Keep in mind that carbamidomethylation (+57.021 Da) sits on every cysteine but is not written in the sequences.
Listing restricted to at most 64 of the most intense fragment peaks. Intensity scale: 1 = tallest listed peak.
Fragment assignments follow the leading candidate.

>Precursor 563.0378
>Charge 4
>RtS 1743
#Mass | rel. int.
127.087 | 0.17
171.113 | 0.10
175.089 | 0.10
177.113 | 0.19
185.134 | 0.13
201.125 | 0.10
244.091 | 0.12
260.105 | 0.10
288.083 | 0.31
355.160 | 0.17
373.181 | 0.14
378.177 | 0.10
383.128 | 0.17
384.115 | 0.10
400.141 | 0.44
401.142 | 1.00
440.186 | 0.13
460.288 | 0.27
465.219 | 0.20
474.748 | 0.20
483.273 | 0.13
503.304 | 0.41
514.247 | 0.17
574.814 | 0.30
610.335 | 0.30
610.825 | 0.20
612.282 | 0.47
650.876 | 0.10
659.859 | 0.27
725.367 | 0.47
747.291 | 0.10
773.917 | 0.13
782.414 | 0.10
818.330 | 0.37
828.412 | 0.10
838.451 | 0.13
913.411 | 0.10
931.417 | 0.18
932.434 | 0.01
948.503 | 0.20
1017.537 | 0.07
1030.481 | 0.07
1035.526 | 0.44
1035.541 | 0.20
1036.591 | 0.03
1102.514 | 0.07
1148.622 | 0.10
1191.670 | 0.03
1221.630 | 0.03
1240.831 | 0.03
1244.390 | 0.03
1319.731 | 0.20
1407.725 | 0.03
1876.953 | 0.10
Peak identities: 175.089 = a2+, 260.105 = b3+, 474.748 = y10++, 483.273 = y5+, 574.814 = y12++, 610.335 = y13++, 659.859 = y14++, 773.917 = y16++, 818.330 = b8+, 913.411 = b9-H2O+, 931.417 = b9+, 948.503 = y10+, 1017.537 = y11-H2O+, 1030.481 = b10+, 1035.526 = y11+, 1148.622 = y12+, 1876.953 = y19+
Suggested sequence: AMGLSDQDIVALSGGHTIGAAHK
ID confidence: strong
Modifications: none; Monoisotopic mass: 2248.1270 Da; Precursor mass error: -2.2 ppm; Matched intensity: 32%; Bonds covered: 10 of 22; Neutral mass: 2248.122 Da; Residues the ladder does not order: A1-G3, S5-Q7, G14-I18, G19-K23

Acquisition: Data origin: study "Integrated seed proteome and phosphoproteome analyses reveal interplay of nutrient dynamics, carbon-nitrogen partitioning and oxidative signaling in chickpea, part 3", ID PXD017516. The sample was taken from Cicer arietinum. Digest: trypsin. The experiment used TripleTOF 6600 as its mass spectrometer.